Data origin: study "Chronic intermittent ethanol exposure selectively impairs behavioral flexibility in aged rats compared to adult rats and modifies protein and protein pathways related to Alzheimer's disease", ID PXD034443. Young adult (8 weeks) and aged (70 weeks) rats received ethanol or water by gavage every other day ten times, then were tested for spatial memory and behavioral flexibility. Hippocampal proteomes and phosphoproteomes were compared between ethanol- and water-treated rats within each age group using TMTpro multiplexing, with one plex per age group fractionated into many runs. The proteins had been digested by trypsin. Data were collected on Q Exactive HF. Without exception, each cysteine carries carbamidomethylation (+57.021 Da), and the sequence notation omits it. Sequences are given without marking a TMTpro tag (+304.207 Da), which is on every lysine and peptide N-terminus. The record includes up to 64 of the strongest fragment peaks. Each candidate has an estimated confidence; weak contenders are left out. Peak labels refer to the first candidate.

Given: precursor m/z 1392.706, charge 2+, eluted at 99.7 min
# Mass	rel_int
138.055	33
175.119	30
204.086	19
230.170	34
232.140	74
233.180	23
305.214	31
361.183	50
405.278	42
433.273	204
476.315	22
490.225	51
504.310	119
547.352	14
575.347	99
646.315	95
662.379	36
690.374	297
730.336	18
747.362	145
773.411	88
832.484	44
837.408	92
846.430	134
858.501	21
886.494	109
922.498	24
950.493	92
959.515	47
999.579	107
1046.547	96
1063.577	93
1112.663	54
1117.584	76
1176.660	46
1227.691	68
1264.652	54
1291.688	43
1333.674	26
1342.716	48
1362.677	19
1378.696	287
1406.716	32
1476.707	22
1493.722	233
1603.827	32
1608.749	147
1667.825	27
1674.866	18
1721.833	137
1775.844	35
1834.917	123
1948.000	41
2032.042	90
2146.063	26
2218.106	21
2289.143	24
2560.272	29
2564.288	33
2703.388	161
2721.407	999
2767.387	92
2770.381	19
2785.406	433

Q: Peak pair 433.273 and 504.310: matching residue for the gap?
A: Spacing 71.037 -> alanine (A), residue mass 71.037.

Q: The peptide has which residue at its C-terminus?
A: Residue: arginine (R).

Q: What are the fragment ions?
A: b4 690.374, y13 1378.696, y14 1493.722, b1 433.273, y15 1608.749, y7 747.362, y16 1721.833, y8 846.430, y17 1834.917, b2 504.310, b6-CH4SO 886.494, b7-CH4SO 999.579, b3 575.347, y10 1046.547, y6 646.315, b7 1063.577, b5 837.408, b6 950.493, b5-CH4SO 773.411, y11 1117.584, y2 232.140, b9-CH4SO 1227.691, y12 1264.652, b8-CH4SO 1112.663, y4 490.225, y3 361.183, b10-CH4SO 1342.716, y9 959.515, b8 1176.660, b9 1291.688, a1 405.278, y18 1948.000, a4 662.379, b12-CH4SO 1603.827, b10 1406.716, intact tag 305.214, y1 175.119, b12 1667.825, y20-CH4SO 2146.063, a6 922.498, y14-NH3 1476.707, a2 476.315, y7-NH3 730.336, b13-CH4SO 1674.866, a3 547.352

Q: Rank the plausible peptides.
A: QAADM(ox)ILLDDNFASIVTGVEEGR
Match probability: 0.99

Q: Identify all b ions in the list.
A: b1, b2, b3, b4, b5, b6, b7, b8, b9, b10 and b12.

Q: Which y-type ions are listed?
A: y1, y2, y3, y4, y6, y7, y8, y9, y10, y11, y12, y13, y14, y15, y16, y17 and y18.

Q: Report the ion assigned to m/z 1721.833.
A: It is y16 at m/z 1721.833: the last 16 residues (LDDNFASIVTGVEEGR), charge 1+.